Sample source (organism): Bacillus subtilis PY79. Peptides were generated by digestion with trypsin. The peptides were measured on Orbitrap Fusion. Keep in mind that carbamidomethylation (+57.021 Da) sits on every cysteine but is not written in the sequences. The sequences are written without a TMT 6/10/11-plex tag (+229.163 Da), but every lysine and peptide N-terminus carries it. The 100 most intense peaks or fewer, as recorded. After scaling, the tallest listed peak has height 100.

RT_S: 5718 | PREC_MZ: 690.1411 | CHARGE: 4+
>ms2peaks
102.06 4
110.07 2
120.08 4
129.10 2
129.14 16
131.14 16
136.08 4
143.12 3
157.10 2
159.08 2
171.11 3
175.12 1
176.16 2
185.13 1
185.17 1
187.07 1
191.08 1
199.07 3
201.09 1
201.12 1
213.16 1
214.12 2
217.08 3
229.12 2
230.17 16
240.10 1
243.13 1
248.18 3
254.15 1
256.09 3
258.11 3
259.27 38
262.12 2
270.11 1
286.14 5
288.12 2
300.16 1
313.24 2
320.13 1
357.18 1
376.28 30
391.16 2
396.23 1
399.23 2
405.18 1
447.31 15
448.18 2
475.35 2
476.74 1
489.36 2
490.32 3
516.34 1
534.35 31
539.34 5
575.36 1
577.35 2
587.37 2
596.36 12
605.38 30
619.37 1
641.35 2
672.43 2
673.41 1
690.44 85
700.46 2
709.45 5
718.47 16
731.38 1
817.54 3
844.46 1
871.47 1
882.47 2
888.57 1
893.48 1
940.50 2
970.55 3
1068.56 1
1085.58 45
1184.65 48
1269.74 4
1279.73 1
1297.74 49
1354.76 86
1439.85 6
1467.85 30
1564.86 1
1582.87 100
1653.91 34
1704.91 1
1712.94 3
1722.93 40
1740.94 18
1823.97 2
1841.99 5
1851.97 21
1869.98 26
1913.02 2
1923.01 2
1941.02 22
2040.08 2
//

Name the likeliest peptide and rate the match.
VRQEVEDVIGLDASEAVLASAK (99%)

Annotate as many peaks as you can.
* 102.06 = immonium E
* 129.14 = reporter
* 131.14 = reporter
* 143.12 = int. IG-CO
* 159.08 = int. AS
* 171.11 = int. IG
* 185.13 = int. LA
* 185.17 = int. VI-CO
* 187.07 = int. DA
* 199.07 = int. SE-H2O
* 201.09 = int. EA
* 201.12 = int. EV-CO
* 213.16 = int. VI
* 217.08 = int. SE
* 229.12 = int. EV
* 230.17 = tag ion
* 240.10 = int. QE-H2O
* 258.11 = int. QE
* 270.11 = int. ASE-H2O
* 286.14 = int. GLD
* 288.12 = int. ASE
* 300.16 = int. LDA
* 357.18 = int. QEV
* 376.28 = y1
* 399.23 = int. IGLD
* 447.31 = y2
* 516.34 = y3-H2O
* 534.35 = y3
* 587.37 = y4-H2O
* 605.38 = y4
* 700.46 = y5-H2O
* 718.47 = y5
* 817.54 = y6
* 888.57 = y7
* 970.55 = b6
* 1068.56 = b7-NH3
* 1085.58 = b7
* 1184.65 = b8
* 1269.74 = a9
* 1279.73 = b9-H2O
* 1297.74 = b9
* 1354.76 = b10
* 1439.85 = a11
* 1467.85 = b11
* 1564.86 = b12-H2O
* 1582.87 = b12
* 1653.91 = b13
* 1712.94 = a14
* 1722.93 = b14-H2O
* 1740.94 = b14
* 1841.99 = a15
* 1851.97 = b15-H2O
* 1869.98 = b15
* 1913.02 = a16
* 1923.01 = b16-H2O
* 1941.02 = b16
* 2040.08 = b17

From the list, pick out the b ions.
b6, b7, b8, b9, b10, b11, b12, b13, b14, b15, b16 and b17.